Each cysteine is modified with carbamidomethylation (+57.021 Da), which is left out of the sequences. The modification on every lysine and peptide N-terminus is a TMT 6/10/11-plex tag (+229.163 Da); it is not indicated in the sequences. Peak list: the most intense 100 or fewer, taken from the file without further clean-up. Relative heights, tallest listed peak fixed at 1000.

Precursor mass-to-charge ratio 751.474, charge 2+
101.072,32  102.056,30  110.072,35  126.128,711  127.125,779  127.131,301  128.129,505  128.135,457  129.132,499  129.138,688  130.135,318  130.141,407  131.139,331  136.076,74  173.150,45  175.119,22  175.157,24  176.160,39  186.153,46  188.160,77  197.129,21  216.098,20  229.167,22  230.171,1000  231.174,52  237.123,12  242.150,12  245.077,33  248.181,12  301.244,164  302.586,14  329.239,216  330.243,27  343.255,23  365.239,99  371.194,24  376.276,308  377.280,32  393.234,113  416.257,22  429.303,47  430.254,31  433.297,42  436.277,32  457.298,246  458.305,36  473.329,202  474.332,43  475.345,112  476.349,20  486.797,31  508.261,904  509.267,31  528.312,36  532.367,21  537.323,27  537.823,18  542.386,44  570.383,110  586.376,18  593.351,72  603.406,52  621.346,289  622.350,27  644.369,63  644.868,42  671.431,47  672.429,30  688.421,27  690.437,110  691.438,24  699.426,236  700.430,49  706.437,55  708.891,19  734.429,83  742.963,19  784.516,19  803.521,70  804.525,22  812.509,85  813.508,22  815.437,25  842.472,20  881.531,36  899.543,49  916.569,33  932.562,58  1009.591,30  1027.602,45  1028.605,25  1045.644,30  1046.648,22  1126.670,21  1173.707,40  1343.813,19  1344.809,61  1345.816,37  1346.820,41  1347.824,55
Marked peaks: y1 = 376.276 | y2 = 475.345 | y3 = 603.406 | y4 = 690.437 | y5 = 803.521 | y6 = 932.562 | y7 = 1045.644 | y8 = 1173.707 | b1 = 329.239 | b2 = 457.298 | b3 = 570.383 | b4 = 699.426 | b5 = 812.509 | b6 = 899.543 | b7 = 1027.602 | b8 = 1126.670 | y3-NH3 = 586.376 | y4-H2O = 672.429 | b6-H2O = 881.531 | b7-H2O = 1009.591 | a1 = 301.244 | a2 = 429.303 | a3 = 542.386 | a4 = 671.431 | a5 = 784.516 | precursor-NH3++ = 742.963 | int QLE = 371.194 | imm Q = 101.072 | imm E = 102.056 | whole tag = 230.171 | reporter ion = 126.128 | reporter ion = 127.125 | reporter ion = 127.131 | reporter ion = 128.129 | reporter ion = 128.135 | reporter ion = 129.132 | reporter ion = 129.138 | reporter ion = 130.135 | reporter ion = 130.141 | reporter ion = 131.139 | whole tag isotope = 231.174 | b1 isotope = 330.243 | y1 isotope = 377.280 | b2 isotope = 458.305 | y2 isotope = 476.349 | y4 isotope = 691.438 | b4 isotope = 700.430 | y5 isotope = 804.525 | b5 isotope = 813.508 | b7 isotope = 1028.605 | y7 isotope = 1046.648
Potential peptides:
1. VQLELSQVK [confident]
Modifications: only the fixed ones; Molecular formula: C62[13C]8H122N14[15N]2O19; Explained intensity: 73%; Bond coverage: 8 of 8; Species: Mus musculus; Precursor neutral mass: 1500.933 Da

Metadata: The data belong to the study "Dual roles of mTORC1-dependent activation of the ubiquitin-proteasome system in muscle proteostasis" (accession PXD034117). Sampled organism(s): Mus musculus. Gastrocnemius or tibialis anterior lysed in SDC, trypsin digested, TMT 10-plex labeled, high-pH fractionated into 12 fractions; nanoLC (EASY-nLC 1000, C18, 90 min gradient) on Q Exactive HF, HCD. Recorded for this sample: material: skeletal muscle. The protease here was trypsin. MS instrument: Q Exactive HF.